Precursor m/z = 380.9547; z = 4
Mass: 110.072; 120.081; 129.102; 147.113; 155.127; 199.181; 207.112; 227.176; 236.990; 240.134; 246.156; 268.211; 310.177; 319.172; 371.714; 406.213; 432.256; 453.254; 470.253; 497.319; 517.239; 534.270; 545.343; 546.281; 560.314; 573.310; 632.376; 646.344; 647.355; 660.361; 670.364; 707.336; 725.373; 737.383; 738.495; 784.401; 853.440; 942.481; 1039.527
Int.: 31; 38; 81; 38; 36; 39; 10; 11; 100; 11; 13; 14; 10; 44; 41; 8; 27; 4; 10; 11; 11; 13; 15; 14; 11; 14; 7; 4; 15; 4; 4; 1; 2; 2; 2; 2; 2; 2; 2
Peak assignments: [(147.11, "y_1 +K"), (470.25, "y_3 +WH"), (670.36, "y_5 +SI"), (784.40, "y_6 +N"), (942.48, "y_8 +GT"), (1039.53, "y_9 +P"), (725.37, "y_13++"), (737.38, "b_8"), (129.10, "y_1-H2O"), (110.07, "imm H")]
Top hit: AGQKPPGTNSIWHK
Posterior probability: 0.90
Modifications: none | Formula: C68H105N21O19 | Calculated mass: 1519.7896 Da | Error: +0.1 ppm | Bonds covered: 7 of 13 | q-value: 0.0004 | Protein: Exonuclease 1 (Exo1, Q9QZ11) | Species: Mus musculus | Neutral mass: 1519.790 Da

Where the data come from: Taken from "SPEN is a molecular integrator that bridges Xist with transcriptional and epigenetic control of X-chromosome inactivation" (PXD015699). Organism(s): Mus musculus. Cleaved with trypsin. For these measurements the instrument was Q Exactive HF-X and fragmentation was done by HCD.